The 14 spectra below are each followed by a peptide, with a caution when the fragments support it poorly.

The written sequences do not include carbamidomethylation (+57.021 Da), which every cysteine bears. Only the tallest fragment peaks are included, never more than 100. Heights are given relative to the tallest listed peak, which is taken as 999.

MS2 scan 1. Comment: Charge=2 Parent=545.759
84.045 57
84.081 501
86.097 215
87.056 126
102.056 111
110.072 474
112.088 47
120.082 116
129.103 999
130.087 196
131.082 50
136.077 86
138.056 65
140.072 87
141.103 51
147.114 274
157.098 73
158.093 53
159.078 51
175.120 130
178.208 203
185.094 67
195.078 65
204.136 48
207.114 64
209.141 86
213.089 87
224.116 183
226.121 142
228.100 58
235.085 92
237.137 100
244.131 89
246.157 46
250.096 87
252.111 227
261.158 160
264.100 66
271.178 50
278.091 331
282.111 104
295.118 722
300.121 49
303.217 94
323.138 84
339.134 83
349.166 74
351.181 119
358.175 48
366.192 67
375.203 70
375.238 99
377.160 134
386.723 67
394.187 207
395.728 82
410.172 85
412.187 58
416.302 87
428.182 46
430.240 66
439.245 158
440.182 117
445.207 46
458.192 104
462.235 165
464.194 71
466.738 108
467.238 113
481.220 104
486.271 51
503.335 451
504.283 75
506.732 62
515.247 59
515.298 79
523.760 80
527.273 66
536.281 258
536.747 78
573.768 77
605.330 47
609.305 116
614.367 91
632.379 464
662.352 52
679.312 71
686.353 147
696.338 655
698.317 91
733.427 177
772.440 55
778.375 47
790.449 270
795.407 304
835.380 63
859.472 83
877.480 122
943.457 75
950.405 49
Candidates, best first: no reliable match

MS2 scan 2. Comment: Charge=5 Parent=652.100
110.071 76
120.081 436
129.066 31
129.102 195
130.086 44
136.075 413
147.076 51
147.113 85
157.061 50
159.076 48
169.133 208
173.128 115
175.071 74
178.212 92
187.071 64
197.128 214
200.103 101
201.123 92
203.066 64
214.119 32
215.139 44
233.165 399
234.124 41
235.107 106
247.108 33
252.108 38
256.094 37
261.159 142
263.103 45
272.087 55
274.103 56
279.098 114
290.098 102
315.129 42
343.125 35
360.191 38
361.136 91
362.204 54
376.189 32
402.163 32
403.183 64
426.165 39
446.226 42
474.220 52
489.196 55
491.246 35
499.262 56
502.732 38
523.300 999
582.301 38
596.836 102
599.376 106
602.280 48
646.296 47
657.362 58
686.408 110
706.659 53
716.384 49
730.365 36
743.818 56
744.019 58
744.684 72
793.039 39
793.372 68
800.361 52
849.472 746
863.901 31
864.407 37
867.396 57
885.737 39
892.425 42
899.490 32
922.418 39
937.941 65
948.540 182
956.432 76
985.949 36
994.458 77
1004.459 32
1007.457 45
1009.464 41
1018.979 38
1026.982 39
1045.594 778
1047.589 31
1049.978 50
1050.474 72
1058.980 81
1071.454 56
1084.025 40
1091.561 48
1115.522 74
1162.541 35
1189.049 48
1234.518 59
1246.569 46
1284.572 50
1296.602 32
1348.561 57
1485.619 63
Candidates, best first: {"ISSDAQYDFLENFKLHNYDYFM(ox)HNTK": 0.99}
Elemental formula: C148H206N36O46S; Share of listed intensity explained: 37%
Peaks accounted for: 110.071 [immonium H], 120.081 [immonium F], 129.102 [y1-H2O], 130.086 [y1-NH3], 136.075 [immonium Y], 147.113 [y1], 173.128 [a2], 201.123 [b2], 256.094 [int(SDA-H2O)], 272.087 [int(SSD-H2O)], 274.103 [int(SDA)], 290.098 [int(SSD)], 315.129 [int(DAQ)], 361.136 [int(SSDA)], 362.204 [y3], 376.189 [int(DFL)], 402.163 [int(SDAQ)], 403.183 [b4], 426.165 [int(YDF)], 446.226 [a5], 474.220 [b5], 499.262 [y4], 582.301 [y5-CH4SO], 602.280 [b6], 646.296 [y5], 744.019 [y17^3+], 793.039 [y18^3+], 793.372 [y6], 863.901 [y13^2+], 864.407 [y13^2+ 13C], 885.737 [y20^3+], 892.425 [y7-CH4SO], 956.432 [y7], 985.949 [y15-NH3^2+], 994.458 [y15^2+], 1007.457 [y8-CH4SO], 1026.982 [y16-CH4SO^2+], 1049.978 [y16-H2O^2+], 1050.474 [y16-NH3^2+], 1058.980 [y16^2+], 1071.454 [y8], 1115.522 [y17^2+], 1189.049 [y18^2+], 1234.518 [y9], 1246.569 [y19^2+], 1284.572 [y10-CH4SO], 1348.561 [y10], 1485.619 [y11]

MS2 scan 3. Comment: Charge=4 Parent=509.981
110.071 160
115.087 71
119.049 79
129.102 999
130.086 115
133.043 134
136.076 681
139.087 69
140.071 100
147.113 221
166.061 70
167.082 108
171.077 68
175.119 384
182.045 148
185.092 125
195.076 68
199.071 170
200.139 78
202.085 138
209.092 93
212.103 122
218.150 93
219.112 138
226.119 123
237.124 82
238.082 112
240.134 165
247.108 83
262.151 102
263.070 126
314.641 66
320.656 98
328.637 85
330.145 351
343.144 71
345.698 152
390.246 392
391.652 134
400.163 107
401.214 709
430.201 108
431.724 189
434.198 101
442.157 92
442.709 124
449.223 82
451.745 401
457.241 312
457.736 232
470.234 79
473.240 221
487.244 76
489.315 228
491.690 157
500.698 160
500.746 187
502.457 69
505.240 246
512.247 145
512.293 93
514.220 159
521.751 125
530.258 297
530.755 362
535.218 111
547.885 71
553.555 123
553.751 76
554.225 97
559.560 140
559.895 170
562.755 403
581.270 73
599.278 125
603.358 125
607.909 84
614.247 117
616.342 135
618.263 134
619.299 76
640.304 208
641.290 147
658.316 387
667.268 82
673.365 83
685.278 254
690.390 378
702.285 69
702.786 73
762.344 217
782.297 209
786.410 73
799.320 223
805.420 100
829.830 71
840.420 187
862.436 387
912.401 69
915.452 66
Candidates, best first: {"PNKDDDNLDM(ox)GDSNVSRK with an M+1 precursor": 0.99}
Elemental formula: C79H130N26O35S; Share of listed intensity explained: 38%
Peaks accounted for: 129.102 [y1-H2O], 130.086 [y1-NH3], 147.113 [y1], 195.076 [b2-NH3], 212.103 [b2], 219.112 [b4-H2O^2+], 343.144 [b6^2+], 345.698 [y6^2+], 390.246 [y3], 391.652 [b7-NH3^2+], 400.163 [b7^2+], 431.724 [y8^2+], 473.240 [y9-CH4SO^2+], 489.315 [y4], 505.240 [y9^2+], 514.220 [b9^2+], 530.755 [y10-CH4SO^2+], 553.751 [y10-H2O^2+], 562.755 [y10^2+], 603.358 [y5], 619.299 [y11^2+], 667.268 [b6-H2O], 673.365 [y6-NH3], 685.278 [b6], 690.390 [y6], 782.297 [b7-NH3], 799.320 [b7], 805.420 [y7], 862.436 [y8], 912.401 [b8]

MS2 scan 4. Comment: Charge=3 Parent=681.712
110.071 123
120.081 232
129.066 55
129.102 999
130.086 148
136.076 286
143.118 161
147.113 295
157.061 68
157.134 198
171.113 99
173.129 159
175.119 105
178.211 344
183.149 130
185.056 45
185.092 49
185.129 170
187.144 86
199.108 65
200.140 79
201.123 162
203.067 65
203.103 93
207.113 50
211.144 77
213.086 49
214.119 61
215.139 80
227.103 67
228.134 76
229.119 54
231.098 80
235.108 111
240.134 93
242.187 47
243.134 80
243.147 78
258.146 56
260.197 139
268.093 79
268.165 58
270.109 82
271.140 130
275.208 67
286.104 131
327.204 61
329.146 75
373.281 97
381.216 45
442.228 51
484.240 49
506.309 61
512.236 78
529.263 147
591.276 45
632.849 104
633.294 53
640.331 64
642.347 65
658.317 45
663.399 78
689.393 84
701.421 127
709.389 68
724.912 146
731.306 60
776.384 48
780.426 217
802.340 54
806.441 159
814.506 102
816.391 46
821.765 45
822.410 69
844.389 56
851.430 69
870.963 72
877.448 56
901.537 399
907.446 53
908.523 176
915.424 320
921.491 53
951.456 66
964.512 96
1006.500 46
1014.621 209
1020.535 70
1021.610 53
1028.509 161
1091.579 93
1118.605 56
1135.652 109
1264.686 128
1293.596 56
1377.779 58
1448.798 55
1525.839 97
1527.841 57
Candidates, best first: {"IAGM(ox)KPGDEIISIDNVILK with an M+1 precursor": 0.99}
Elemental formula: C90H156N22O29S; Share of listed intensity explained: 37%
Peaks accounted for: 129.102 [y1-H2O], 130.086 [y1-NH3], 147.113 [y1], 157.134 [a2], 185.129 [b2], 187.144 [y3^2+], 242.187 [y2-H2O], 260.197 [y2], 270.109 [int(PGD)], 327.204 [int(NVI)], 329.146 [int(DNV)], 373.281 [y3], 442.228 [int(IDNV)], 512.236 [int(PGDEI)], 701.421 [y6], 814.506 [y7], 851.430 [b9-CH4SO], 901.537 [y8], 915.424 [b9], 964.512 [b10-CH4SO], 1014.621 [y9], 1028.509 [b10], 1525.839 [y14]

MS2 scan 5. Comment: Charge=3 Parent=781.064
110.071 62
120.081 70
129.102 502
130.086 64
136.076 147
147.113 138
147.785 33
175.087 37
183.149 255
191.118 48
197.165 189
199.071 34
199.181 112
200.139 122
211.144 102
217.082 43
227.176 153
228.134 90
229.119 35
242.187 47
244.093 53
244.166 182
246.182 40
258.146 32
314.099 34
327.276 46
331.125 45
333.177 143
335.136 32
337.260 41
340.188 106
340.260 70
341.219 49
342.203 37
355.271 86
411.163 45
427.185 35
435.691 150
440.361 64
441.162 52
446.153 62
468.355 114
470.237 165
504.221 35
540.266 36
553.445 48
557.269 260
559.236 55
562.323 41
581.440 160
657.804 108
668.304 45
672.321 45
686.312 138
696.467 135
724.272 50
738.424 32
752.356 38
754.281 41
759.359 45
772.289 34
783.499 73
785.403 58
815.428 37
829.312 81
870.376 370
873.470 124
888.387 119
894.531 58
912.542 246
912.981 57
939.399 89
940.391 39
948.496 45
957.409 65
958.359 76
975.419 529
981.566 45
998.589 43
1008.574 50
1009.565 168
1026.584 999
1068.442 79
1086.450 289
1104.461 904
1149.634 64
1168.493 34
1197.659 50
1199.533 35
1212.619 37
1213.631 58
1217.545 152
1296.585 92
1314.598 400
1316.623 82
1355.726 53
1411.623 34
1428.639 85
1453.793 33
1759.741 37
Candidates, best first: {"KILLLDSENPIESW(ox)ESHGEK with an M+1 precursor": 0.99}
Elemental formula: C103H162N26O36; Share of listed intensity explained: 76%
Peaks accounted for: 110.071 [immonium H], 129.102 [y1-H2O], 130.086 [y1-NH3], 147.113 [y1], 183.149 [int(PI-CO)], 199.071 [int(SE-H2O)], 199.181 [int(IL-CO)], 211.144 [int(PI)], 217.082 [int(SE)], 227.176 [int(IL)], 229.119 [int(LD)], 242.187 [b2], 244.093 [int(EN)], 258.146 [y2-H2O], 327.276 [a3], 331.125 [int(SEN)], 333.177 [y3], 337.260 [b3-H2O], 340.188 [int(PIE)], 340.260 [int(ILL)], 342.203 [int(LLD)], 355.271 [b3], 411.163 [int(ESHG)], 435.691 [y7-H2O^2+], 440.361 [a4], 446.153 [int(DSEN)], 468.355 [b4], 470.237 [y4], 553.445 [a5], 557.269 [y5], 562.323 [b10^2+], 581.440 [b5], 657.804 [y11^2+], 668.304 [y6-H2O], 686.312 [y6], 696.467 [b6], 783.499 [b7], 870.376 [y7-H2O], 888.387 [y7], 894.531 [b8-H2O], 912.542 [b8], 957.409 [y8-H2O], 975.419 [y8], 998.589 [a9], 1008.574 [b9-H2O], 1009.565 [b9-NH3], 1026.584 [b9], 1086.450 [y9-H2O], 1104.461 [y9], 1199.533 [y10-H2O], 1217.545 [y10], 1296.585 [y11-H2O], 1314.598 [y11], 1411.623 [y12-NH3], 1428.639 [y12], 1759.741 [y15]

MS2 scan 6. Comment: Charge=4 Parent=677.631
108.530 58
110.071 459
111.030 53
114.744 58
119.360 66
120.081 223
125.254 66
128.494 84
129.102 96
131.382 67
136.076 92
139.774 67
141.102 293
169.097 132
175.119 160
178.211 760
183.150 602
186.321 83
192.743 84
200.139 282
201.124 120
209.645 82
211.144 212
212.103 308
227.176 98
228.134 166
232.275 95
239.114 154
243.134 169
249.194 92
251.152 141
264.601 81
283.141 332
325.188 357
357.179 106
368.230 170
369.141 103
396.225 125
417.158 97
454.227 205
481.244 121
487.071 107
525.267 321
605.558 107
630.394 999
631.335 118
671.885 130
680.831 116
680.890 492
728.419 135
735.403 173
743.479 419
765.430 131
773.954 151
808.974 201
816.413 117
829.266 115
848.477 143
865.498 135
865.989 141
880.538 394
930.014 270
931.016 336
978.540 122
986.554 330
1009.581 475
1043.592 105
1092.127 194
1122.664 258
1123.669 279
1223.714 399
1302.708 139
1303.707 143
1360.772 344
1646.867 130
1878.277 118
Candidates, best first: {"APNIEPIIENAAIHTIEHIGATLLR with an M+1 precursor": 0.90}
Elemental formula: C121H200N34O36; Share of listed intensity explained: 66%
Peaks accounted for: 110.071 [immonium H], 141.102 [a2], 169.097 [b2], 175.119 [y1], 183.150 [int(PI-CO)], 200.139 [int(NI-CO)], 211.144 [int(PI)], 212.103 [int(PN)], 227.176 [int(II)], 228.134 [int(NI)], 239.114 [int(HT)], 243.134 [int(IE)], 251.152 [int(IH)], 283.141 [b3], 325.188 [int(PNI)], 357.179 [int(NIE)], 368.230 [a4], 396.225 [b4], 454.227 [int(PNIE)], 481.244 [int(HTIE)], 525.267 [b5], 630.394 [y6], 671.885 [y12-H2O^2+], 680.890 [y12^2+], 735.403 [b7], 743.479 [y7], 865.498 [y16^2+], 865.989 [y16^2+ 13C], 880.538 [y8], 930.014 [y17^2+], 986.554 [y18^2+], 1009.581 [y9], 1122.664 [y10], 1123.669 [y10 13C], 1223.714 [y11], 1360.772 [y12]

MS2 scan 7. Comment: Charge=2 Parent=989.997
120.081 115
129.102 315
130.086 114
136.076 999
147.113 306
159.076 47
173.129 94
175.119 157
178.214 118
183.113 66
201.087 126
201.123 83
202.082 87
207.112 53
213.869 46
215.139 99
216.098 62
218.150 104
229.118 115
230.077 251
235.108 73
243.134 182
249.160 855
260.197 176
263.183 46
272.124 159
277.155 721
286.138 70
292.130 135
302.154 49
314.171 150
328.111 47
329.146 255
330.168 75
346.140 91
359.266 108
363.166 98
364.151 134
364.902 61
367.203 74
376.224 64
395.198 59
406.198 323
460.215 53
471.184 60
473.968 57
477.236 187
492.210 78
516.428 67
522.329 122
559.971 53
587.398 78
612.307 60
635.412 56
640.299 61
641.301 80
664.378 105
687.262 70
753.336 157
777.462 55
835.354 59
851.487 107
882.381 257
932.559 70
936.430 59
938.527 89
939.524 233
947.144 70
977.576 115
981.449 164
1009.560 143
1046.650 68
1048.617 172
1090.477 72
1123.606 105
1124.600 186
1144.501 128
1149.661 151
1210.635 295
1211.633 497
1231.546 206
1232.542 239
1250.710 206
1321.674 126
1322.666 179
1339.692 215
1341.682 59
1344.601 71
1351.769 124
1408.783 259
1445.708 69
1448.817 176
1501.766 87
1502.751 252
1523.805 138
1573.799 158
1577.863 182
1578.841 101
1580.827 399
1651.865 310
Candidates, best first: {"YLEAYQSN(deam)ASSELYVIK": 0.45, "YLEAYQSNASSELYVIK with an M+1 precursor": 0.45}
Peaks accounted for (best match): 129.102 [y1-H2O], 130.086 [y1-NH3], 136.076 [immonium Y], 147.113 [y1], 159.076 [int(AS)], 201.087 [int(EA)], 207.112 [int(AY-CO)], 215.139 [int(LE-CO)], 216.098 [int(QS)], 235.108 [int(AY)], 243.134 [int(LE)], 249.160 [a2], 260.197 [y2], 277.155 [b2], 292.130 [int(YQ)], 314.171 [int(LEA)], 330.168 [int(SEL)], 346.140 [int(EAY-H2O)], 359.266 [y3], 363.166 [int(AYQ)], 364.151 [int(EAY)], 376.224 [int(LYV)], 406.198 [b3], 477.236 [b4], 492.210 [int(EAYQ)], 522.329 [y4], 612.307 [a5], 635.412 [y5], 640.299 [b5], 851.487 [y7], 938.527 [y8], 1009.560 [y9], 1124.600 [y10], 1211.633 [y11], 1321.674 [y12-H2O], 1322.666 [y12-NH3], 1339.692 [y12], 1502.751 [y13], 1573.799 [y14]

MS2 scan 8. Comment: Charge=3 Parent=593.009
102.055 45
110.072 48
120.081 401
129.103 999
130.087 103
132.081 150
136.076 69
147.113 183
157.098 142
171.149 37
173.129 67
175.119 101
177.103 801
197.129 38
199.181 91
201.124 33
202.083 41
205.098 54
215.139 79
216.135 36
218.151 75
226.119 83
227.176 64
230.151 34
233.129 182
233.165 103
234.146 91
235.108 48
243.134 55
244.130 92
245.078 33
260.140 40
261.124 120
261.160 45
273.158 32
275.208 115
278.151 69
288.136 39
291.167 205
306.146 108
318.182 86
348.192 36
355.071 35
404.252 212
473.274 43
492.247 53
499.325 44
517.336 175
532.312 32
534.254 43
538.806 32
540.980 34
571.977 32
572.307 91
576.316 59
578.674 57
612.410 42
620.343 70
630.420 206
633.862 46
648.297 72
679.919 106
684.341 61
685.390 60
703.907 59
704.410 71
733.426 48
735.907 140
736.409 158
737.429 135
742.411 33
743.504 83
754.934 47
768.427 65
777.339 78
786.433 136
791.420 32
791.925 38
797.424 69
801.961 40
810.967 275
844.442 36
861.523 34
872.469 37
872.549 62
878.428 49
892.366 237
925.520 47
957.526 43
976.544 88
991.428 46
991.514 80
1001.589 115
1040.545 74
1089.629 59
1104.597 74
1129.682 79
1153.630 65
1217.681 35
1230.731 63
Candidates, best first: {"(ac)-IFDKTKEEILILGSK with an M+1 precursor": 0.99}
Elemental formula: C82H138N18O25; Share of listed intensity explained: 40%
Peaks accounted for: 102.055 [immonium E], 120.081 [immonium F], 129.103 [y1-H2O], 130.087 [y1-NH3], 147.113 [y1], 216.135 [y2-H2O], 234.146 [y2], 273.158 [y3-H2O], 291.167 [y3], 404.252 [y4], 473.274 [int(DKTK)], 492.247 [int(FDKT)], 499.325 [y5-H2O], 517.336 [y5], 540.980 [y14^3+], 612.410 [y6-H2O], 630.420 [y6], 679.919 [y12^2+], 737.429 [y13^2+], 743.504 [y7], 801.961 [y14-H2O^2+], 810.967 [y14^2+], 872.549 [y8], 1001.589 [y9], 1129.682 [y10], 1230.731 [y11]

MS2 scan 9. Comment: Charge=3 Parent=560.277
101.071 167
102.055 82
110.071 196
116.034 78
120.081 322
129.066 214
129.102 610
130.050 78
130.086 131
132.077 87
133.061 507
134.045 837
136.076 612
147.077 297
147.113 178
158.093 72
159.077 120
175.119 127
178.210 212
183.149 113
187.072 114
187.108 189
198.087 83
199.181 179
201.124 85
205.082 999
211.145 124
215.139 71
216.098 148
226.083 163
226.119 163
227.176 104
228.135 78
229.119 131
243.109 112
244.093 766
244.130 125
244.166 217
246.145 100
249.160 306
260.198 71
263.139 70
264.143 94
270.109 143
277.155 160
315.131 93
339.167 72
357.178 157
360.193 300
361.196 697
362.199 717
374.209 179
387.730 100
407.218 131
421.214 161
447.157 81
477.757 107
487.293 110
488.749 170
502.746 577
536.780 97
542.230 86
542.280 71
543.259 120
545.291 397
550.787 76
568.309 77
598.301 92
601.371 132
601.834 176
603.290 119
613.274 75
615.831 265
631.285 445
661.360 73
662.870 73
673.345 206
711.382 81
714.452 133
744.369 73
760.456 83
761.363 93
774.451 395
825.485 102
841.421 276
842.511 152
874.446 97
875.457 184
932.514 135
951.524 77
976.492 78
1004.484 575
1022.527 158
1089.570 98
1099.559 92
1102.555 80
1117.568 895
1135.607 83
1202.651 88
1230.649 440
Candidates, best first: unknown

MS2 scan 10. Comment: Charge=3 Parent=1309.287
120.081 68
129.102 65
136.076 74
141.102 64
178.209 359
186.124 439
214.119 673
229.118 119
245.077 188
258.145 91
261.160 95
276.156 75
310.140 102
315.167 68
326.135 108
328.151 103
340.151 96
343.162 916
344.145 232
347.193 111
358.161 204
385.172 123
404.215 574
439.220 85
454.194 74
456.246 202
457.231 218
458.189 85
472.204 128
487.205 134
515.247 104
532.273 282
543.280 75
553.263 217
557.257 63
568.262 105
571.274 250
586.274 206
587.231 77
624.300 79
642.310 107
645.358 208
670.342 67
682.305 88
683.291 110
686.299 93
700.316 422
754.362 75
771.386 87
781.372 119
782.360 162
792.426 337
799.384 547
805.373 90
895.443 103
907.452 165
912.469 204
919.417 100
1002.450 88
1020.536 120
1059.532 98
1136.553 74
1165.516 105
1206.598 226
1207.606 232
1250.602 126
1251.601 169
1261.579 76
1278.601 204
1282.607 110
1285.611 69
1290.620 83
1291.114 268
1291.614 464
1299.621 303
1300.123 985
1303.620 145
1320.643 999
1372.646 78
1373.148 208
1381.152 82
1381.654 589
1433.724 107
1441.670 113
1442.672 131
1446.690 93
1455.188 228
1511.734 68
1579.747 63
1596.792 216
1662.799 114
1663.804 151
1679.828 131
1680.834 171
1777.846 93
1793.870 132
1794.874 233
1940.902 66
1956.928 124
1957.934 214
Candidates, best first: no confident match

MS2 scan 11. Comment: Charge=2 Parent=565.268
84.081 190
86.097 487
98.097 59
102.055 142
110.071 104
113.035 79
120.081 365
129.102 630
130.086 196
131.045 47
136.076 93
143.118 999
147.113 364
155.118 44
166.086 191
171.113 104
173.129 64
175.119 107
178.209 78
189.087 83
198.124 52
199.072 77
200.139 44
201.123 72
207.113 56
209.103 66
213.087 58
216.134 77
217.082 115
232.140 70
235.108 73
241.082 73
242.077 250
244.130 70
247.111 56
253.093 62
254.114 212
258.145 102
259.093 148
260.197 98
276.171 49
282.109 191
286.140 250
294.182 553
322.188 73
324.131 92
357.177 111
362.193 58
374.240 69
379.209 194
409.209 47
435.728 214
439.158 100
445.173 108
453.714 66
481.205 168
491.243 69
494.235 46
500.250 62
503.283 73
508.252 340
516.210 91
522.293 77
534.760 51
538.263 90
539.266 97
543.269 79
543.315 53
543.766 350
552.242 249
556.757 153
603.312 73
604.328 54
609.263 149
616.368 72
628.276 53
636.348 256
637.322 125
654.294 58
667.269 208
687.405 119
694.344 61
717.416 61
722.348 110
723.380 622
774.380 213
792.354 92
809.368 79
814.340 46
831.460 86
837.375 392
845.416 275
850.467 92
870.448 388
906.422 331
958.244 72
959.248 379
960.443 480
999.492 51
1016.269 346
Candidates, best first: {"(ac)-SEFSKEFGR with an M+1 precursor": 0.90}
Elemental formula: C50H73N13O17; Share of listed intensity explained: 21%
Peaks accounted for: 84.081 [immonium K-NH3], 102.055 [a1], 120.081 [immonium F], 175.119 [y1], 232.140 [y2], 241.082 [b2-H2O], 259.093 [b2], 362.193 [y6^2+], 379.209 [y3], 435.728 [y7^2+], 500.250 [y8^2+], 508.252 [y4], 636.348 [y5], 723.380 [y6], 870.448 [y7], 999.492 [y8]

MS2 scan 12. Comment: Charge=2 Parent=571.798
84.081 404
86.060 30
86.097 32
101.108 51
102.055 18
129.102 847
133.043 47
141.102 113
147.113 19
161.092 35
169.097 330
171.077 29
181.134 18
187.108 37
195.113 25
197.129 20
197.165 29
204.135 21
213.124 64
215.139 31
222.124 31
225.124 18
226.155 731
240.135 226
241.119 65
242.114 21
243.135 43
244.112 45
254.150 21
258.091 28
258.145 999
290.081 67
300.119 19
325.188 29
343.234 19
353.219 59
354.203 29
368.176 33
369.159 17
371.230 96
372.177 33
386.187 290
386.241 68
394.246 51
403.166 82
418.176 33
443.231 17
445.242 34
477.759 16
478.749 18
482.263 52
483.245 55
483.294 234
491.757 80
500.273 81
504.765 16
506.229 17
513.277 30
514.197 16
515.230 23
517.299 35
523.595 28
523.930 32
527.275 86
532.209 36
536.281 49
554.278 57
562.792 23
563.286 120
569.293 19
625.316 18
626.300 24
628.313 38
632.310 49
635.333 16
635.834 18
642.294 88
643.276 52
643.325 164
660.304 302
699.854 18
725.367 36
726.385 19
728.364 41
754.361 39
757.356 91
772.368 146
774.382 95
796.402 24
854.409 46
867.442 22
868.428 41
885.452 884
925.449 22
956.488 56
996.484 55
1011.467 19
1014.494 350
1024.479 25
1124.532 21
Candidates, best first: {"KELM(ox)VT(ph)VVK": 0.65, "KEM(ox)LVT(ph)VVK": 0.10, "other": 0.25}
Peaks accounted for (best match): 84.081 [immonium K-NH3], 86.097 [immonium L/I], 101.108 [a1], 102.055 [immonium E], 129.102 [y1-H2O], 147.113 [y1], 240.135 [b2-H2O], 241.119 [b2-NH3], 258.145 [b2], 343.234 [a3], 353.219 [b3-H2O], 354.203 [b3-NH3], 371.230 [b3], 394.246 [y7-H3PO4^2+], 443.231 [y7^2+], 562.792 [prec-H2O^2+], 563.286 [prec-NH3^2+], 754.361 [y6-H2O], 772.368 [y6], 867.442 [y7-H2O], 868.428 [y7-NH3], 885.452 [y7], 996.484 [b8], 1014.494 [y8]

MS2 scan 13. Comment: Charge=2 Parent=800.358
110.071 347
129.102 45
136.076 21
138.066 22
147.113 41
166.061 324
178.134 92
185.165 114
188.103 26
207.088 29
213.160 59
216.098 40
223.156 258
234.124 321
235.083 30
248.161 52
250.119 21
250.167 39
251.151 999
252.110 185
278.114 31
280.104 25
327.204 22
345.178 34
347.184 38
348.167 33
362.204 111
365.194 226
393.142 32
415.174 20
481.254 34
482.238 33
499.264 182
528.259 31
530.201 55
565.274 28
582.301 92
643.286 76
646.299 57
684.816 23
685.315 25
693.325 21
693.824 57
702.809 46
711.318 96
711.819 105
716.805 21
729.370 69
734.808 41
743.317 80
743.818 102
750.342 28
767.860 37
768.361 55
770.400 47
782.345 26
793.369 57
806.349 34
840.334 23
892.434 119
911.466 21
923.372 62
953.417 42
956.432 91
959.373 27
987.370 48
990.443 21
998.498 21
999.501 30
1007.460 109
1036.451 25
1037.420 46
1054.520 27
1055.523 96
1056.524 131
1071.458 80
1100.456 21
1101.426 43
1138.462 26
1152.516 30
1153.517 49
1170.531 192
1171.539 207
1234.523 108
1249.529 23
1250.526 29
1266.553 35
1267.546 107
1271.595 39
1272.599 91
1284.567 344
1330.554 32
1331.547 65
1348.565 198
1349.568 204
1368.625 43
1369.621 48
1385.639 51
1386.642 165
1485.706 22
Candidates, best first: {"LHNYDYFM(ox)HNTK with an M+1 precursor": 0.99}
Elemental formula: C72H99N19O21S; Share of listed intensity explained: 67%
Peaks accounted for: 110.071 [immonium H], 129.102 [y1-H2O], 136.076 [immonium Y], 147.113 [y1], 188.103 [int(NT-CO)], 216.098 [int(NT)], 223.156 [a2], 248.161 [y2], 250.119 [int(NY-CO)], 251.151 [b2], 252.110 [int(HN)], 278.114 [int(NY)], 345.178 [y3-NH3], 347.184 [b3-H2O], 348.167 [b3-NH3], 362.204 [y3], 365.194 [b3], 393.142 [int(NYD)], 415.174 [int(HNY)], 481.254 [y4-H2O], 482.238 [y4-NH3], 499.264 [y4], 528.259 [b4], 530.201 [int(HNYD)], 582.301 [y5-CH4SO], 643.286 [b5], 646.299 [y5], 711.318 [y11-CH4SO^2+], 711.819 [y11-CH4SO^2+ 13C], 729.370 [y6-CH4SO], 734.808 [y11-NH3^2+], 743.317 [y11^2+], 743.818 [y11^2+ 13C], 767.860 [prec-CH4SO^2+], 768.361 [prec-CH4SO^2+ 13C], 793.369 [y6], 806.349 [b6], 892.434 [y7-CH4SO], 953.417 [b7], 956.432 [y7], 1007.460 [y8-CH4SO], 1036.451 [b8-CH4SO], 1071.458 [y8], 1100.456 [b8], 1170.531 [y9-CH4SO], 1171.539 [y9-CH4SO 13C], 1234.523 [y9], 1284.567 [y10-CH4SO], 1330.554 [y10-H2O], 1331.547 [y10-NH3], 1348.565 [y10], 1349.568 [y10 13C]

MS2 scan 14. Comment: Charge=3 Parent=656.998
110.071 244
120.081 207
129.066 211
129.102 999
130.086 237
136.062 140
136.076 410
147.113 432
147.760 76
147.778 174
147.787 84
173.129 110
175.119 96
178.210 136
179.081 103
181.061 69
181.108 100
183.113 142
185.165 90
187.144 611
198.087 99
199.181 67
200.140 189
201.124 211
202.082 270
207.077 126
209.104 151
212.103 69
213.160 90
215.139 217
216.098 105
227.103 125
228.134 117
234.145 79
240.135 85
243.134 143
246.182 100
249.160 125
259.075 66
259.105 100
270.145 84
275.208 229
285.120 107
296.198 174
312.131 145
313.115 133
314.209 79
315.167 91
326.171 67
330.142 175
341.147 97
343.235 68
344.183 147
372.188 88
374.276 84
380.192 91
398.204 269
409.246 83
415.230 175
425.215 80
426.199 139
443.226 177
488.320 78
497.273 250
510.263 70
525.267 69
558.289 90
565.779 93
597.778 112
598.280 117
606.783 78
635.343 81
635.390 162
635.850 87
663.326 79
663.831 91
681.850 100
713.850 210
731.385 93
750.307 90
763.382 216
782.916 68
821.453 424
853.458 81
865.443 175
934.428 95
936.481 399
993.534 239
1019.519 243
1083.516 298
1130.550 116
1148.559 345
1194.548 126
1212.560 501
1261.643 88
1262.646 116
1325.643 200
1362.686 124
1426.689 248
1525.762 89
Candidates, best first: {"AGSNIVTIEM(ox)DGEFNVKK with an M+1 precursor": 0.99}
Elemental formula: C84H138N22O30S; Share of listed intensity explained: 56%
Peaks accounted for: 120.081 [immonium F], 129.066 [b2], 129.102 [y1-H2O], 130.086 [y1-NH3], 147.113 [y1], 198.087 [b3-H2O], 216.098 [b3], 259.105 [int(GSN)], 275.208 [y2], 296.198 [int(IVT-H2O)], 312.131 [b4-H2O], 313.115 [b4-NH3], 314.209 [int(IVT)], 315.167 [int(SNI)], 326.171 [int(TIE-H2O)], 330.142 [b4], 344.183 [int(TIE)], 372.188 [int(GSNI)], 374.276 [y3], 415.230 [a5], 425.215 [b5-H2O], 426.199 [b5-NH3], 443.226 [b5], 488.320 [y4], 525.267 [b6-NH3], 597.778 [y10-H2O^2+], 598.280 [y10-H2O^2+ 13C], 606.783 [y10^2+], 635.390 [y5], 663.326 [y11^2+], 663.831 [y11^2+ 13C], 681.850 [y12-CH4SO^2+], 713.850 [y12^2+], 731.385 [y13-CH4SO^2+], 763.382 [y13^2+], 821.453 [y7], 936.481 [y8], 1019.519 [y9-CH4SO], 1083.516 [y9], 1148.559 [y10-CH4SO], 1194.548 [y10-H2O], 1212.560 [y10], 1261.643 [y11-CH4SO], 1262.646 [y11-CH4SO 13C], 1325.643 [y11], 1362.686 [y12-CH4SO], 1426.689 [y12], 1525.762 [y13]

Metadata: Sample: Borreliella burgdorferi. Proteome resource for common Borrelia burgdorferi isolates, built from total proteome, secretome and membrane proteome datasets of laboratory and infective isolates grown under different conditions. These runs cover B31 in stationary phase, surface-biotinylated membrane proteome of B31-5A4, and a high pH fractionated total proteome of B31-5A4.